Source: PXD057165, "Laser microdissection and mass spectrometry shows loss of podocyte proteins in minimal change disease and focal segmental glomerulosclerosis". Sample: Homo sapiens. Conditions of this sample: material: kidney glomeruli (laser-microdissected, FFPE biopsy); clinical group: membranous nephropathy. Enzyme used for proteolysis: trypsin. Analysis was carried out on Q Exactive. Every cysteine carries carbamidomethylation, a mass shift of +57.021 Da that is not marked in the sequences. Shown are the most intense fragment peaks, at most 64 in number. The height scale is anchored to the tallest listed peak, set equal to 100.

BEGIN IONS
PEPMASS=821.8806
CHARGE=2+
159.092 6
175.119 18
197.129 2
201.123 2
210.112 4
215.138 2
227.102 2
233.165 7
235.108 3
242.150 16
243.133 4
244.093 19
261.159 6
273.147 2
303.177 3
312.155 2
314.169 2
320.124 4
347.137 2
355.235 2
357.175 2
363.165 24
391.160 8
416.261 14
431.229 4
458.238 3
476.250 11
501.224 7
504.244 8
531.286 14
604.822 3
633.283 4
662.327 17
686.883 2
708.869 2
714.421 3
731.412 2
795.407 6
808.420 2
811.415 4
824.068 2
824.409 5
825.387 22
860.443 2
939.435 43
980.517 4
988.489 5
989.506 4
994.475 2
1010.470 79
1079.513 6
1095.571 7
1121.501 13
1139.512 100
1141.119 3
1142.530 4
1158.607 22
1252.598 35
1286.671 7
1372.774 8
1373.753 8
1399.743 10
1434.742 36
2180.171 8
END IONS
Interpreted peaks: y1 = 175.119 | y2 = 303.177 | y3 = 416.261 | y4 = 531.286 | y5 = 662.327 | y6 = 825.387 | y7 = 939.435 | y8 = 1010.470 | y9 = 1139.512 | y10 = 1252.598 | b3 = 244.093 | b4 = 391.160 | b5 = 504.244 | b6 = 633.283 | y9-H2O = 1121.501 | a4 = 363.165 | a5 = 476.250 | internal-LE-CO = 215.138 | internal-FL-CO = 233.165 | internal-LQ = 242.150 | internal-LE = 243.133 | internal-FL = 261.159 | internal-LEA = 314.169 | internal-GDF = 320.124 | internal-N[Deamidated]LQ = 357.175
Match: AGDFLEANYMN[Deamidated]LQR [99%]
Molecular formula: C71H107N19O24S
Calculated monoisotopic mass: 1641.7457 Da
Matched intensity: 69%
Cleavages seen: 11 of 13
From protein: Complement C3 (C3, P01024)
Residues: 1172-1185
Species: Homo sapiens
Observed mass: 1641.747 Da
Residues whose order the peaks leave open: A1-D3